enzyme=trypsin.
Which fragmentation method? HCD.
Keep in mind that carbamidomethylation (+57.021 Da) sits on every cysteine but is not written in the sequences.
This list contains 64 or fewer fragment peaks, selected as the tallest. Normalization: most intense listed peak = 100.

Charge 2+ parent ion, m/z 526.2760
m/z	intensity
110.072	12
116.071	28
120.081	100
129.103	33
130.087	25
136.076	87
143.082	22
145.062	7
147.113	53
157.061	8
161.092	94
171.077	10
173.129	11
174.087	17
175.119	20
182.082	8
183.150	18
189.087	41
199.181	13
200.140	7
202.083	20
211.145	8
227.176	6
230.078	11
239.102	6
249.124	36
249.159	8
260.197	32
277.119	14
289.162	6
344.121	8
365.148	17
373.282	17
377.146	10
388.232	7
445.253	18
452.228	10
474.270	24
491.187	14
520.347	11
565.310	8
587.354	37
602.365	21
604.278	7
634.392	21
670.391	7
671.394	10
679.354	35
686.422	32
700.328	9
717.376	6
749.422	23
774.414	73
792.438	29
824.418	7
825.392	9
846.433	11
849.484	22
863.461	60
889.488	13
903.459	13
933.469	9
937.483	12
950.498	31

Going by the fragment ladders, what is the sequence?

Neutral precursor mass: 1050.537 Da, from m/z 526.2760 at charge 2+.

The y ladder begins at 19.018 (water plus a proton) and is read from the C-terminus:
y1 147.113: +128.095 = K
y2 260.197: +113.084 = L/I
y3 373.282: +113.085 = L/I
y4 520.347: +147.065 = F
y5 634.392: +114.045 = N
y6 749.422: +115.030 = D
y7 863.461: +114.039 = N
y8 950.498: +87.037 = S
What is left from the last y ion to MH+: 101.05 = T

The peptide that matches is TSNDNFLLK, with a calculated mass of 1050.535 Da. Caveat: nothing in these steps tells L from I.

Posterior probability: 99%
Peak assignments:
m/z 120.081: imm F
m/z 129.103: y1-18
m/z 130.087: y1-17
m/z 147.113: y1
m/z 161.092: a2
m/z 171.077: b2-18
m/z 189.087: b2
m/z 260.197: y2
m/z 344.121: int NDN
m/z 373.282: y3
m/z 377.146: int DNF
m/z 491.187: int NDNF
m/z 520.347: y4
m/z 634.392: y5
m/z 749.422: y6
m/z 846.433: y7-17
m/z 863.461: y7
m/z 933.469: y8-17
m/z 950.498: y8
Likely co-fragmented peptide: FEGDTLVNR [z=2] - y1 175.119, b2 277.119, y2 289.162, y3 388.232, y5 602.365, y7 774.414, y8 903.459